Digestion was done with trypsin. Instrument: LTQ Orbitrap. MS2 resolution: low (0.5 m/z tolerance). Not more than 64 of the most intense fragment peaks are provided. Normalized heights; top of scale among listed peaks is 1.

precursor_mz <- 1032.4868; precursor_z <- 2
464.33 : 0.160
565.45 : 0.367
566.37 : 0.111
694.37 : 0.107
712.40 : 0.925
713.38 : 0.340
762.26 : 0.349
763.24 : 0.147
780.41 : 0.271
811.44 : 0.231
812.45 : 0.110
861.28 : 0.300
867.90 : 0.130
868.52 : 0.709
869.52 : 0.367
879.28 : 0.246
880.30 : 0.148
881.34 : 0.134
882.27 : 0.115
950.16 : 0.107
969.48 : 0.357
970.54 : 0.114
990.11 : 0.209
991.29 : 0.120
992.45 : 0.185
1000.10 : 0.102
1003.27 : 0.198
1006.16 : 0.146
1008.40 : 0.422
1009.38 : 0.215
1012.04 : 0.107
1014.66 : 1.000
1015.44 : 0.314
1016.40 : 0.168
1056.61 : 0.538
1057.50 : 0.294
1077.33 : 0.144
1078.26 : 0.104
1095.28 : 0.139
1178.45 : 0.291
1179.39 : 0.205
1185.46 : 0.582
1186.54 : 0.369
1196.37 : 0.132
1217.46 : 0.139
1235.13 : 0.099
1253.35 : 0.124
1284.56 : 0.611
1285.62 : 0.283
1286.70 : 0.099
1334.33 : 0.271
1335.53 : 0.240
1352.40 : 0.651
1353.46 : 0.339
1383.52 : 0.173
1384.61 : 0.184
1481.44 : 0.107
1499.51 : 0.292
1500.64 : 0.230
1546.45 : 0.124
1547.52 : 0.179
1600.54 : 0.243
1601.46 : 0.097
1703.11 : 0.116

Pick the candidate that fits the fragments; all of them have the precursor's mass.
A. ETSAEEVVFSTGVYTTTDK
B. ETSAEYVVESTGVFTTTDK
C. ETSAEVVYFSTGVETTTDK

ETSAEYVVESTGVFTTTDK, listed as B. The b and y ions that match come to 6 for A, 20 for B and 8 for C.

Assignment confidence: 99%
Fragment annotation: y6 712.40, y8 868.52, b13 1352.40, y12 1284.56, y11 1185.46, y10 1056.61, b9 1008.40, y11 13C 1186.54, y8 13C 869.52, y5 565.45, y9 969.48, b7-H2O 762.26, y6 13C 713.38, b13 13C 1353.46, b8-H2O 861.28, y10 13C 1057.50, b14 1499.51, b11-H2O 1178.45, y12 13C 1285.62, b7 780.41, b8 879.28, b15 1600.54, y7 811.44, b14 13C 1500.64, b9 13C 1009.38, b11-H2O 13C 1179.39, y13 13C 1384.61, y13 1383.52, y4 464.33, b8 13C 880.30, b7-H2O 13C 763.24, b10-H2O 1077.33, b10 1095.28, b11 1196.37, b12 1253.35, y9 13C 970.54, y5 13C 566.37, y7 13C 812.45, y6-H2O 694.37, b10-H2O 13C 1078.26, b15 13C 1601.46